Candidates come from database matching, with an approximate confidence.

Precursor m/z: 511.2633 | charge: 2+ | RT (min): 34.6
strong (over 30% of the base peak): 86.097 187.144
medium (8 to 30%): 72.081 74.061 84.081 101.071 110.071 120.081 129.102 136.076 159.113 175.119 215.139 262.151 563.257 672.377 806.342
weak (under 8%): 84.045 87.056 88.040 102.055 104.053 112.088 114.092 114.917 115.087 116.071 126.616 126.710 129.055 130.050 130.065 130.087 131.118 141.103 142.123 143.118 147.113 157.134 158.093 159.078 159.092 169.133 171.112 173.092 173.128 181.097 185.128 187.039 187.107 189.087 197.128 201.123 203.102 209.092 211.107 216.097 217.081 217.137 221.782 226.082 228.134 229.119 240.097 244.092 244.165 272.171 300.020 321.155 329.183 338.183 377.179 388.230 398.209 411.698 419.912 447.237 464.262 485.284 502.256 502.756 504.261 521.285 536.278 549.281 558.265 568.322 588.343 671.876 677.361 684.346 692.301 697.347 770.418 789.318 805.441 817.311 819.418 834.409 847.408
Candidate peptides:
1. [Gln->pyro-Glu]-QPVRGYYR [98%]
Monoisotopic mass: 1020.5141 Da
Mass error: -2.0 ppm
Matched intensity: 19%
Backbone bonds with an ion: 5 of 7
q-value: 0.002
Species: Homo sapiens
Neutral mass: 1020.512 Da
What each peak is: 72.081: V immonium, 84.045: a1, 101.071: Q immonium, 112.088: R-17 immonium, 136.076: Y immonium, 158.093: y1-17, 175.119: y1, 181.097: a2, 209.092: b2, 321.155: y2-17, 338.183: y2, 447.237: b4-17, 464.262: b4, 502.256: p-18^2, 502.756: p-17^2, 504.261: b5-17, 521.285: b5, 558.265: y4, 684.346: b6, 697.347: y5-17, 819.418: a7, 847.408: b7
Further peaks fit a co-eluting peptide: TLNEWDSR [z=2] - 215.139: b2, 262.151: y2, 329.183: b3, 377.179: y3, 563.257: y4, 692.301: y5, 806.342: y6

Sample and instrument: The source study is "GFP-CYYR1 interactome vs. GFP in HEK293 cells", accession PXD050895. The sample comes from Homo sapiens. Conditions of this sample: strain: HEK293; material: cell lysate; extract: GFP-Trap affinity pull-down. The peptides come from proteins digested with trypsin. Instrument = Q Exactive HF-X; fragmentation = HCD.